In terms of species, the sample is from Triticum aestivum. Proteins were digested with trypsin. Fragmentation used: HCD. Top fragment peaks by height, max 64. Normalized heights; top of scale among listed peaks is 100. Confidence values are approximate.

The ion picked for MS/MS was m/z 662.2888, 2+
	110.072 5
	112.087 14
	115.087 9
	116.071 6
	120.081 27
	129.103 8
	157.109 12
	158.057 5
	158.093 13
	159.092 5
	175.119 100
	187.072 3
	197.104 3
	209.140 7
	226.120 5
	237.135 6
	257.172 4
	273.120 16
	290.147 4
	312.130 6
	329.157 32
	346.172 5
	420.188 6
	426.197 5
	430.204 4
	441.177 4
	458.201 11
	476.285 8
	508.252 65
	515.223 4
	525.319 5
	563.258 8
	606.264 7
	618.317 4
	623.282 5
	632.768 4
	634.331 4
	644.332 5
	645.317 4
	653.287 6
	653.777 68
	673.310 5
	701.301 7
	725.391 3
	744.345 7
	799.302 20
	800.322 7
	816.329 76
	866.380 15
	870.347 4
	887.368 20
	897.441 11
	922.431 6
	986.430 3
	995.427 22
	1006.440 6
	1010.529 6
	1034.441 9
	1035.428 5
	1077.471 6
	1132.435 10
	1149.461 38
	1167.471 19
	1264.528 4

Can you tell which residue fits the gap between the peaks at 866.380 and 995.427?
The residue mass of glutamate (E) is 129.043, which matches the gap of 129.047.

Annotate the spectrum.
y1	175.119
b7	816.329
precursor-NH3²⁺	653.777
y4	508.252
b10	1149.461
b3	329.157
imm F	120.081
y8	995.427
b8	887.368
b7-NH3	799.302
y10	1167.471
y2-NH3	273.120
y7	866.380
imm R-NH3	112.087
y1-NH3	158.093
y1-H2O	157.109
b4	458.201
b10-NH3	1132.435
b9	1034.441
b6	701.301
a9	1006.440
b3-NH3	312.130
precursor-H2O²⁺	653.287
y3-NH3	420.188
y5	623.282
imm W	159.092
a6	673.310
b8-NH3	870.347
b5	515.223
y2	290.147
a4	430.204
b4-NH3	441.177
b2-NH3	197.104
int. EG	187.072

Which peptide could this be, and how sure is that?
1) RGDEGWDAFDR	0.99

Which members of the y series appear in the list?
y1, y2, y4, y5, y7, y8 and y10.

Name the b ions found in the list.
b3, b4, b5, b6, b7, b8, b9 and b10.

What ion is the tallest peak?
m/z 175.119 corresponds to y1, i.e. the last residue (R), charge 1+.

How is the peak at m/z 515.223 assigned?
What appears at m/z 515.223 is b5, namely the first 5 residues (RGDEG), charge 1+.